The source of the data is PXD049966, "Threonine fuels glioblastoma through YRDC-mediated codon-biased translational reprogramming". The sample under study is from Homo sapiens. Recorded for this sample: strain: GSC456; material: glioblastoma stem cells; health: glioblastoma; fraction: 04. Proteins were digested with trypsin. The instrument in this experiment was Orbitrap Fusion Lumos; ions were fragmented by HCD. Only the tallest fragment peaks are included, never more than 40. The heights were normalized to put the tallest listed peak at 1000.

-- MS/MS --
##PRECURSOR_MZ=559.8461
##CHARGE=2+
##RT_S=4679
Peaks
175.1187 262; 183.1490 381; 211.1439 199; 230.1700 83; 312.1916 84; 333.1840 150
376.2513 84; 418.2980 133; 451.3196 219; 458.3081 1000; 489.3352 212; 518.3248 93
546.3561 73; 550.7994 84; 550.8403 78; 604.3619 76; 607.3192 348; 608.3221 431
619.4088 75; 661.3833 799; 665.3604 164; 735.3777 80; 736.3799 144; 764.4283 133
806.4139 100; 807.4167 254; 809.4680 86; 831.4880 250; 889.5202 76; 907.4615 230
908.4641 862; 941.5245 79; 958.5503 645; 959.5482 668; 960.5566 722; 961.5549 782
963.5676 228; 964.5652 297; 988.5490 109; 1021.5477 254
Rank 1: (+304.21)-IQDLVAR, probability 0.70
Observed mass: 1117.678 Da
Fragment assignments: y1 175.1187 | y4 458.3081 | b1 418.2980 | b2 546.3561 | b3 661.3833 | p-H2O++ 550.8403